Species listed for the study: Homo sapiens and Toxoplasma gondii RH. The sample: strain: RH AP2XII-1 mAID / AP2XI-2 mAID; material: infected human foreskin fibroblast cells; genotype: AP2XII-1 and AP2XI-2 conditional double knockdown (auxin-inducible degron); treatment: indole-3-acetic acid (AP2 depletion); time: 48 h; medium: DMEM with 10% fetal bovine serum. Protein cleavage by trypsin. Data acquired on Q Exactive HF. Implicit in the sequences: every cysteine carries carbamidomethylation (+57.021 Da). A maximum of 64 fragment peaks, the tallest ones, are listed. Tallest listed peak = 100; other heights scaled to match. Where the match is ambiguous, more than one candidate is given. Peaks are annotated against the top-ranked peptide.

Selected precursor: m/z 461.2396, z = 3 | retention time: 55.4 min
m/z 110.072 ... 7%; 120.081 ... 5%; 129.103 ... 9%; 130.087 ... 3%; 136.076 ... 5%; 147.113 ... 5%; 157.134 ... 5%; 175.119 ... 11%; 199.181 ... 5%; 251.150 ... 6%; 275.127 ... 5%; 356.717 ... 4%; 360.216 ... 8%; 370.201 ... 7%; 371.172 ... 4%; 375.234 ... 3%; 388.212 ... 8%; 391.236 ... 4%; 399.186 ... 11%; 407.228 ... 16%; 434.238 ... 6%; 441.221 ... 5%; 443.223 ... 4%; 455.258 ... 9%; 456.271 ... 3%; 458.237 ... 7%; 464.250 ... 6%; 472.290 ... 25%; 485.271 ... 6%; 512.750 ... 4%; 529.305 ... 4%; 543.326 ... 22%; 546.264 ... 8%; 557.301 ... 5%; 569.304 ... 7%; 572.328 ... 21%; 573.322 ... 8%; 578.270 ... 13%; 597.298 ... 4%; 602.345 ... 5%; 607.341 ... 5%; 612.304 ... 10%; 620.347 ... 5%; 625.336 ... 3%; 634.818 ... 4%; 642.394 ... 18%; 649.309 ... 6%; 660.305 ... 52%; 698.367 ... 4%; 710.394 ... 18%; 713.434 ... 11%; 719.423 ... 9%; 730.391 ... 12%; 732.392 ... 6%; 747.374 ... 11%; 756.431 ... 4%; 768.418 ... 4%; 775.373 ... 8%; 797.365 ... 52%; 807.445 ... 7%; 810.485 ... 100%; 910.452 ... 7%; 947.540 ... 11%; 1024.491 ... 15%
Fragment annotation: 175.119 -> y1 | 546.264 -> y5 | 660.305 -> y6 | 797.365 -> y7 | 399.186 -> y7^2 | 910.452 -> y8 | 1024.491 -> y9 | 512.750 -> y9^2 | 578.270 -> y10^2 | 634.818 -> y11^2 | 199.181 -> a2 | 110.072 -> Imm-H
Sequences that fit:
* ILMNLHNNEAGR (99%)
Modified residues: none
Theoretical neutral mass: 1380.6932 Da
Intensity explained: 28%
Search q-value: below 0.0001
Protein: Protein Wnt-5a (WNT5A, P41221)
Position in protein: 216-227
Organism: Homo sapiens
Measured neutral mass: 1380.697 Da